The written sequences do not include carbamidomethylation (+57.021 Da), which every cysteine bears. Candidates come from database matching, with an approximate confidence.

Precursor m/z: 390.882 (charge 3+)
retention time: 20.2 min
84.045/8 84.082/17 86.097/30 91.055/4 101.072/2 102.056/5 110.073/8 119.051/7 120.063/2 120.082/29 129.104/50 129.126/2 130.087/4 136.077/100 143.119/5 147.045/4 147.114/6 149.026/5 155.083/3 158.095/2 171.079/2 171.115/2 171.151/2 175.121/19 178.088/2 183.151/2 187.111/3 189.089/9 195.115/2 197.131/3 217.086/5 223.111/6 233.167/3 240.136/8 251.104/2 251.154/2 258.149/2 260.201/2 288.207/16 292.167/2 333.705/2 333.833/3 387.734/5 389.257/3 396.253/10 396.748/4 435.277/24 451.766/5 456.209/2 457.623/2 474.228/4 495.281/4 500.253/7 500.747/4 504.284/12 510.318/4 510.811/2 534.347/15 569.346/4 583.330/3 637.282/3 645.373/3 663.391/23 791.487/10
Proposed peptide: YSEKEVFIR (firm, 99%)
Modifications: none | Formula: C54H83N13O16 | Calculated monoisotopic mass: 1169.6081 Da | Explained intensity: 67% | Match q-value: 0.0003 | Protein: Heat shock protein 75 kDa, mitochondrial (TRAP1, Q12931) | Organism: Homo sapiens | Precursor neutral mass: 1169.624 Da | Peptide ends: one end was not made by the enzyme
Interpreted peaks: 175.121 -> y1; 288.207 -> y2; 435.277 -> y3; 534.347 -> y4; 663.391 -> y5; 791.487 -> y6; 504.284 -> y8^2; 251.104 -> b2; 158.095 -> y1-NH3; 645.373 -> y5-H2O; 387.734 -> y6-NH3^2; 451.766 -> y7-H2O^2; 495.281 -> y8-H2O^2; 223.111 -> a2; 189.089 -> int(SE-CO); 217.086 -> int(SE); 240.136 -> int(EK-H2O); 258.149 -> int(EK); 474.228 -> int(SEKE); 84.045 -> imm E-H2O; 84.082 -> imm K-NH3; 86.097 -> imm L/I; 102.056 -> imm E; 120.082 -> imm F; 136.077 -> imm Y

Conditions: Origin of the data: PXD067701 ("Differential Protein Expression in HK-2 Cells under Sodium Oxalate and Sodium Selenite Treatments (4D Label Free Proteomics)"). The sample was taken from Homo sapiens. The sample: strain: HK-2; material: cells. Proteins were subjected to digestion with trypsin. Instrument and fragmentation method: Q Exactive, HCD.